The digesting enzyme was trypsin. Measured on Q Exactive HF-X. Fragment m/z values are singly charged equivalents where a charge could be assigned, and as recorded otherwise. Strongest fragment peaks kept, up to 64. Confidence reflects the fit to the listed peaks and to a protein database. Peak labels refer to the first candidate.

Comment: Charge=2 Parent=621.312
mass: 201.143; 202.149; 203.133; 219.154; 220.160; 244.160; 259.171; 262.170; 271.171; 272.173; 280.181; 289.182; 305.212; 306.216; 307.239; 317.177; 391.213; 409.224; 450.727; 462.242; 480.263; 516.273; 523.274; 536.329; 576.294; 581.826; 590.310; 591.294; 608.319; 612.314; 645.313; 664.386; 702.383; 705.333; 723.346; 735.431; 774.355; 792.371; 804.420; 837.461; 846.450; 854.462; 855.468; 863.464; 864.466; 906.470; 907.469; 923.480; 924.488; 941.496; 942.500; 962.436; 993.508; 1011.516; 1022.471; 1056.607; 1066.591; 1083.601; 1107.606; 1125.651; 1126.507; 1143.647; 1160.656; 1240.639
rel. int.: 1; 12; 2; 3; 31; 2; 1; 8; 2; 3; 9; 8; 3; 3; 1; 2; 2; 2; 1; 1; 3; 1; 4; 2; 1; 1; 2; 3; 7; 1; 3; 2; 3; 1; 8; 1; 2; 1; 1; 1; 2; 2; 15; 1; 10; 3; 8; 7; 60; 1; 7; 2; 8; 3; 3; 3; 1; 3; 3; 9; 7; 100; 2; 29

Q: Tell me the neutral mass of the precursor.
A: 1240.609 Da = 2 × (m/z − 1.00728).

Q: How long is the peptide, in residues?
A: Residues: 10.

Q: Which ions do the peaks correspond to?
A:
mz,ion
280.181,y2
409.224,y3
480.263,y4
608.319,y5
723.346,y6
855.468,y7
1022.471,y8
220.160,b2
962.436,b8
262.170,y2-H2O
391.213,y3-H2O
590.310,y5-H2O
591.294,y5-NH3
705.333,y6-H2O
837.461,y7-H2O
924.488,y8-H3PO4
1056.607,y9-H3PO4
202.149,b2-H2O
203.133,b2-NH3
289.182,b3-H3PO4
536.329,b5-H3PO4
664.386,b6-H3PO4
735.431,b7-H3PO4
864.466,b8-H3PO4
993.508,b9-H3PO4

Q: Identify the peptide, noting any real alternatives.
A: SK(+4)S(ph)K(+4)DQAEEK(+4) [0.85]; or S(ph)K(+4)SK(+4)DQAEEK(+4) [0.15]